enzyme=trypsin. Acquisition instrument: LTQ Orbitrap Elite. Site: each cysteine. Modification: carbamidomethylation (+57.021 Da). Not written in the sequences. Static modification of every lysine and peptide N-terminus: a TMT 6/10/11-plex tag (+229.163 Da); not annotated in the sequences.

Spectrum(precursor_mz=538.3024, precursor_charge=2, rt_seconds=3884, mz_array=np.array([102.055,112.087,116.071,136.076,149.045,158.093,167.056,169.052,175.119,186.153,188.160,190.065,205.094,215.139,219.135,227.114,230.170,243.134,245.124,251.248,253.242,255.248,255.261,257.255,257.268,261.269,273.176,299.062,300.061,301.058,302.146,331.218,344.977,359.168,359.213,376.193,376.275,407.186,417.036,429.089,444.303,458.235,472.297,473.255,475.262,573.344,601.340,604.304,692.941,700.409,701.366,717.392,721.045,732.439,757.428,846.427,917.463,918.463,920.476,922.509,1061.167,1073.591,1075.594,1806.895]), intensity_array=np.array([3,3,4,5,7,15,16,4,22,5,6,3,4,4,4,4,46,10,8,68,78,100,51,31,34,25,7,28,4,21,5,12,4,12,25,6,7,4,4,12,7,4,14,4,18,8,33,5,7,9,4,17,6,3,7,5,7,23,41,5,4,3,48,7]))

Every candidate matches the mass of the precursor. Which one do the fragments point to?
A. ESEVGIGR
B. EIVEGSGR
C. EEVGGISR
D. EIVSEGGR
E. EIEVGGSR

(E)
Match counts for b and y ions: 3 for A, 8 for B, 4 for C, 5 for D and 10 for E.

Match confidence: 0.99
Annotated peaks:
102.06: immonium E
112.09: immonium R-NH3
158.09: y1-NH3+
175.12: y1+
230.17: cleaved tag
245.12: y2-NH3+
302.15: y3-NH3+
331.22: a1+
359.17: y4-NH3+
359.21: b1+
376.19: y4+
444.30: a2+
458.24: y5-NH3+
472.30: b2+
475.26: y5+
573.34: a3+
601.34: b3+
604.30: y6+
700.41: b4+
717.39: y7+
757.43: b5+
1075.59: precursor+